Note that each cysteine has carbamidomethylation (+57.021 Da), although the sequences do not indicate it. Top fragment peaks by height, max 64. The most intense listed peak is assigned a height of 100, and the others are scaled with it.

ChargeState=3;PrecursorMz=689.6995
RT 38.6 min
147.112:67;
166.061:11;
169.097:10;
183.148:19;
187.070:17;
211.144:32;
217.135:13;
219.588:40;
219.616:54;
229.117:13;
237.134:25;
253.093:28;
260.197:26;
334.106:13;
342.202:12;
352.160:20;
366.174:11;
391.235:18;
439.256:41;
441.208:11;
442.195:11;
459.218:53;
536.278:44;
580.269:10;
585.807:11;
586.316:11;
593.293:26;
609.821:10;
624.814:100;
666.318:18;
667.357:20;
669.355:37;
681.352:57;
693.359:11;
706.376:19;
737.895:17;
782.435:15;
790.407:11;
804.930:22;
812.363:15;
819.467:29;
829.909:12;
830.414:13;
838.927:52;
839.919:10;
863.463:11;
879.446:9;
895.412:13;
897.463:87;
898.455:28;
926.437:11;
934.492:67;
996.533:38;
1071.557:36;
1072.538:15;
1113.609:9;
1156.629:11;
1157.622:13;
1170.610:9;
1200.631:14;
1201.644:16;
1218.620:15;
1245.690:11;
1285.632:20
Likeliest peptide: KGSGEPLIDVHDLISDMIK (99%)
Elemental formula: C90H151N23O30S | Calculated mass: 2066.0718 Da | Intensity explained: 74% | Cleavages seen: 12 of 18 | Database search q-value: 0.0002 | Precursor neutral mass: 2066.077 Da
Ions assigned:
- 624.81: b12 2+
- 897.46: b9
- 934.49: y8
- 147.11: y1
- 681.35: b13 2+
- 459.22: b5
- 838.93: b16 2+
- 536.28: y9 2+
- 439.26: internal-PLID
- 996.53: b10
- 669.36: b7
- 1071.56: y9
- 211.14: internal-PL
- 819.47: y7
- 253.09: internal-HD
- 593.29: y5
- 260.20: y2
- 237.13: internal-VH
- 804.93: y14 2+
- 1285.63: y11
- 352.16: internal-DVH
- 183.15: internal-PL-CO
- 706.38: y6
- 391.24: y3
- 187.07: internal-GE
- 737.90: b14 2+
- 782.44: b8
- 830.41: b16-NH3 2+
- 334.11: internal-SDM
- 229.12: internal-ID
- 829.91: b16-H2O 2+
- 342.20: internal-LID
- 585.81: y10 2+
- 366.17: internal-HDL
- 442.20: b5-NH3
- 441.21: b5-H2O
- 169.10: b2-NH3
- 1170.61: y10
- 879.45: b9-H2O

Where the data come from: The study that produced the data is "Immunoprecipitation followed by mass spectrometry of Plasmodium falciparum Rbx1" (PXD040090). The sample under study is from Plasmodium falciparum 3D7. Recorded for this sample: genotype: episomal PfRbx1-myc expression; treatment: Myc-Trap immunoprecipitation; extract: anti-Myc immunoprecipitate eluate. Digestion of the proteins employed trypsin. The measurements used Q Exactive HF as the mass spectrometer and HCD for fragmentation.